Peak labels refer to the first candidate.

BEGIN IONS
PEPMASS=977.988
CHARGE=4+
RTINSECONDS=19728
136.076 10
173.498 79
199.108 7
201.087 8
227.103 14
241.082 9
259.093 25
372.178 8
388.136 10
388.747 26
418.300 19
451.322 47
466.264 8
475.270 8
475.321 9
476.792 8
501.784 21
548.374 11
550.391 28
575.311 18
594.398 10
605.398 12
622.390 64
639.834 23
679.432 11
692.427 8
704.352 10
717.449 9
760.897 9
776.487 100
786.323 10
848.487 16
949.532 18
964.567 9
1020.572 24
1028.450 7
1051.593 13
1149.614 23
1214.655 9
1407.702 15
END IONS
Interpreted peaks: 451.32 [y1 +K(tmtpro)], 550.39 [y2 +V], 679.43 [y3 +E], 776.49 [y4 +P], 388.75 [y4^2], 964.57 [y6 +ST], 1051.59 [y7 +S], 1214.66 [y8 +Y], 418.30 [b1 +(tmtpro)-I], 475.32 [b2 +G], 622.39 [b3 +F], 848.49 [b5 +PE], 949.53 [b6 +T], 1020.57 [b7 +A], 1149.61 [b8 +E], 1407.70 [b10 +EE], 594.40 [a3], 199.11 [int(TP)], 201.09 [int(AE)], 227.10 [int(PE)], 241.08 [int(EE-18)], 259.09 [int(EE)], 372.18 [int(EEL)], 388.14 [int(EEE)], 136.08 [imm. Y]
Proposed peptide: (tmtpro)-IGFPETAEEELEEIASENSDSIYSSTPEVK(tmtpro)
P(correct): 99%
Mods: a TMTpro tag on the N-terminus and a TMTpro tag on K30
Elemental formula: C158[13C]14H268N34[15N]4O64
Calculated monoisotopic mass: 3907.9236 Da
Backbone bonds with an ion: 15 of 29
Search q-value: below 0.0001
Protein's organism: Mus musculus
Neutral mass: 3907.923 Da
Stretches of unproven order: P4-E5, L11-I22, S25-T26

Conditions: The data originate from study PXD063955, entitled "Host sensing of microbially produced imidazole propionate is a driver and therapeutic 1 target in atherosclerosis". The sample derives from Mus musculus. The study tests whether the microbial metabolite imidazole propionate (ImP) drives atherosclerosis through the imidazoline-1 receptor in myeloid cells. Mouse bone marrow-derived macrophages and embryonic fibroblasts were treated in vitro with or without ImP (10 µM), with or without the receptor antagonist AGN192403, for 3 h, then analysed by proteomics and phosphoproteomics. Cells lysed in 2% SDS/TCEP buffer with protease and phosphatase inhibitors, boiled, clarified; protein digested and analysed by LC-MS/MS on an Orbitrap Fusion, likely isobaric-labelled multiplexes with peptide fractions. Peptides were produced with trypsin as the protease. Instrument: Orbitrap Fusion; fragmentation: HCD.